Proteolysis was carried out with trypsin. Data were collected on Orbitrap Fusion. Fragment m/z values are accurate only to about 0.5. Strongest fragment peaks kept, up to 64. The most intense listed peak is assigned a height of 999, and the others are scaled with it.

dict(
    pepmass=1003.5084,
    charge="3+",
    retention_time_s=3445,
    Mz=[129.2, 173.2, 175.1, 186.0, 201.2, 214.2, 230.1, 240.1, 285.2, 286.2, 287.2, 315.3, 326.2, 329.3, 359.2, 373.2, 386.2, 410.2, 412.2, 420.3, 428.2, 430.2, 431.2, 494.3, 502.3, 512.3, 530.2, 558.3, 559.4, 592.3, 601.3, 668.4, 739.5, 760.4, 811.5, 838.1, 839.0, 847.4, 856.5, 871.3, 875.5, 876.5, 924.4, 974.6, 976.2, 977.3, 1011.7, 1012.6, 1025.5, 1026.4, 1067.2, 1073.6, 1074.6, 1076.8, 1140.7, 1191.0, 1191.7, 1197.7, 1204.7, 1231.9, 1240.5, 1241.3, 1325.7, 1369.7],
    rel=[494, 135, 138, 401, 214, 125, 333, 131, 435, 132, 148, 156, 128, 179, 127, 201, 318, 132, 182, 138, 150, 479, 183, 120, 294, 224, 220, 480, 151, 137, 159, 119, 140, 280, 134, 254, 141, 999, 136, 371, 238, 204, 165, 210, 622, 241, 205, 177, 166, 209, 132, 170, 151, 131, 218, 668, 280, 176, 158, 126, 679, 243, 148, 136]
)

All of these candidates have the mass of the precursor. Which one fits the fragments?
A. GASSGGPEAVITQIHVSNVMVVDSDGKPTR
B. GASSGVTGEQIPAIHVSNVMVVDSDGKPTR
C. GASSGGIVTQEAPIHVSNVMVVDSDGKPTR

Choice C, GASSGGIVTQEAPIHVSNVMVVDSDGKPTR. Count of matched b and y ions: 12 for A, 13 for B and 17 for C.

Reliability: 0.99
Peak assignments:
  175.1 y_1
  373.2 y_3
  558.3 y_5
  760.4 y_7
  875.5 y_8
  974.6 y_9
  1073.6 y_10
  1204.7 y_11
  871.3 y_16²⁺
  976.2 y_18²⁺
  1011.7 y_19²⁺
  1191.0 y_22²⁺
  1240.5 y_23²⁺
  1325.7 y_25²⁺
  129.2 b_2
  530.2 b_7
  285.2 b_4-H2O
  512.3 b_7-H2O
  502.3 a_7
  559.4 y_5 isotope